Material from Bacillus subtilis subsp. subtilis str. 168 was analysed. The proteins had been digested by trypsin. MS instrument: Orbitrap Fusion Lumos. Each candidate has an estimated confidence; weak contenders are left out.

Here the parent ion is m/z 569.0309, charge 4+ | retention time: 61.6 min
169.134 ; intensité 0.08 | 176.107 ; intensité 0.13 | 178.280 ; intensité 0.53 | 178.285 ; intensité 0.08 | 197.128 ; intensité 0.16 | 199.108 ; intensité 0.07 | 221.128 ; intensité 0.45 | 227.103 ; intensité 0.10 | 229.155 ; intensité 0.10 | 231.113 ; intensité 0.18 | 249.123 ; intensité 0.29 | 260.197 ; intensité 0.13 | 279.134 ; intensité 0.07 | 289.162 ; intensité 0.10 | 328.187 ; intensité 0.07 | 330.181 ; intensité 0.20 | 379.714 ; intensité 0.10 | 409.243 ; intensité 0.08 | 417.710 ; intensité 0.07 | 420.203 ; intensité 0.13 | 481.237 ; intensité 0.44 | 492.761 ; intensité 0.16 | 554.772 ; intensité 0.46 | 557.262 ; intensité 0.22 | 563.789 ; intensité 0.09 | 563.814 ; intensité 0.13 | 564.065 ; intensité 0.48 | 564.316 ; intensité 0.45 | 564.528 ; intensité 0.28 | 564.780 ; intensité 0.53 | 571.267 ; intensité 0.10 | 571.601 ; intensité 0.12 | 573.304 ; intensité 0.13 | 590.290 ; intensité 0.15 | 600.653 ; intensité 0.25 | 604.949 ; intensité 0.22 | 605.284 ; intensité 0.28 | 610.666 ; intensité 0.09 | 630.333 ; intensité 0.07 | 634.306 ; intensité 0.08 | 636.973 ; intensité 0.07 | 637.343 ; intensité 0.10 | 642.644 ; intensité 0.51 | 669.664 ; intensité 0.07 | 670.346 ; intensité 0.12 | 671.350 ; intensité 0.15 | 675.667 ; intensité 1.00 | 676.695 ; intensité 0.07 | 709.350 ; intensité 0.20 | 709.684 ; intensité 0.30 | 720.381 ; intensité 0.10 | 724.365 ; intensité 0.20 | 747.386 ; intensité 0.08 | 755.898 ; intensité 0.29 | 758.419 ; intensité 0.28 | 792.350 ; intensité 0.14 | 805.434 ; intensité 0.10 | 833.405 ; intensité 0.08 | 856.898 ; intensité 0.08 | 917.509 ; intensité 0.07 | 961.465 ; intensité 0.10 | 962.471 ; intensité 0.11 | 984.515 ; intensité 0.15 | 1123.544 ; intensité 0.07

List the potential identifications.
{"FTVLTKDDSSAFGAYLHMGGR": "high"}

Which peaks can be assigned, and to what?
675.667 y19^3; 564.780 prec-NH3^4; 642.644 y18^3; 554.772 y10^2; 221.128 a2; 481.237 y9^2; 709.684 y20^3+i; 249.123 b2; 605.284 y17^3+i; 564.528 prec-H2O^4; 557.262 y5; 604.949 y17^3; 330.181 b3-H2O; 709.350 y20^3; 231.113 b2-H2O; 590.290 y11^2; 792.350 y15^2; 420.203 y4; 571.601 y16^3+i; 670.346 y6; 962.471 y9+i; 289.162 y3; 571.267 y16^3; 961.465 y9; 833.405 y7; 279.134 y5^2

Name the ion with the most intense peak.
m/z 675.667 is assigned as y19^3, that is, the last 19 residues (VLTKDDSSAFGAYLHMGGR), charge 3+.

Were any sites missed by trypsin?
1, after K6.

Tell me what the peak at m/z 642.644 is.
The signal at m/z 642.644 corresponds to y18^3, namely the last 18 residues (LTKDDSSAFGAYLHMGGR), charge 3+.